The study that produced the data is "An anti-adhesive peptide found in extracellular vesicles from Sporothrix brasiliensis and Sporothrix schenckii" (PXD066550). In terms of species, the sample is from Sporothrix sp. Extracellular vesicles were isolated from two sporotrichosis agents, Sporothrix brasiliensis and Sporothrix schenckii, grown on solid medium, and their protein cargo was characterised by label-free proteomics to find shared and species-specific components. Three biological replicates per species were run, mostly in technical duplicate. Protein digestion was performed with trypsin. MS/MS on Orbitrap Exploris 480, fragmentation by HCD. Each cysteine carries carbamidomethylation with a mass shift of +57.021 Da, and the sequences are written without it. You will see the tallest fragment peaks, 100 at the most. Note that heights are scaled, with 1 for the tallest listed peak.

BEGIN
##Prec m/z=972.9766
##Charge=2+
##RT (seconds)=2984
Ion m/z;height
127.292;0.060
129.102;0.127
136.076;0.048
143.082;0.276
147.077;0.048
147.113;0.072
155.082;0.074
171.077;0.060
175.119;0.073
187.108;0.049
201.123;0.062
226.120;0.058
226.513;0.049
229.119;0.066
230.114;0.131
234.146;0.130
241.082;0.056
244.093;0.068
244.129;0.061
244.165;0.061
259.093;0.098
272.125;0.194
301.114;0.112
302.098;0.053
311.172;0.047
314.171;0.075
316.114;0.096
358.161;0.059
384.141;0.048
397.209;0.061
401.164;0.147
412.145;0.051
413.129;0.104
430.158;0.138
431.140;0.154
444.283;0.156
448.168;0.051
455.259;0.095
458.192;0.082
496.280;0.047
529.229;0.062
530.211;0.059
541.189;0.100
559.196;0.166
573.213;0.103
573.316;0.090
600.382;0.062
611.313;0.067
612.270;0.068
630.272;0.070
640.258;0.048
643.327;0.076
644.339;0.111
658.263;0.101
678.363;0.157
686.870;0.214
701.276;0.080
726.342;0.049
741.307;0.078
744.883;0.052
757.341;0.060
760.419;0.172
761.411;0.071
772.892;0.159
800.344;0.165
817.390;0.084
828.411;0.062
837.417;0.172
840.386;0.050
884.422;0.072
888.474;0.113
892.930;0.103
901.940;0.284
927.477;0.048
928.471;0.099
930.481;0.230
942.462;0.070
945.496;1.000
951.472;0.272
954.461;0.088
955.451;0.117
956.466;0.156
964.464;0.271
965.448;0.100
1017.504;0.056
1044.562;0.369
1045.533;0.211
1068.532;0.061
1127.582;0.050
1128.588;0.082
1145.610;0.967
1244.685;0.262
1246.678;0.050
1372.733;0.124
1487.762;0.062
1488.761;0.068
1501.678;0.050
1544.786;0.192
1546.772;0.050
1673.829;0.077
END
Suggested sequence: (+43.01)-VEEGDQVTVGQCRPLSK
How sure: 0.85
Competing matches: none found
Modifications: carbamylation on the N-terminus
Formula: C79H133N25O30S
Precursor mass error: +0.8 ppm
Cleavages seen: 15 of 16
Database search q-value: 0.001
Source protein: 40S ribosomal protein S11-B (RPS11B, A0ABP0BQK3)
Measured neutral mass: 1943.939 Da
Assignments:
945.50: y8
1145.61: y10
1044.56: y9
901.94: y16^2
143.08: b1
964.46: precursor-NH3^2
1244.69: y11
686.87: y12^2
272.13: b2
1544.79: y14
760.42: y6
837.42: y15^2
800.34: b7
772.89: y14^2
678.36: y12-NH3^2
444.28: y4
431.14: int EEGD
401.16: b3
430.16: int EGDQ
234.15: y2
129.10: y1-H2O
1372.73: y12
888.47: y7
301.11: int GDQ
573.21: b5
892.93: y16-H2O^2
928.47: y8-NH3
259.09: int EE
316.11: int EEG
573.32: y10^2
1128.59: y10-NH3
458.19: b4
701.28: b6
1673.83: y15
147.11: y1
244.09: int DQ
1488.76: y13 M+1
600.38: y5
201.12: int VT
1487.76: y13
828.41: y15-H2O^2
244.13: a2
241.08: int EE-H2O
302.10: int EGD
1501.68: b13
927.48: y8-H2O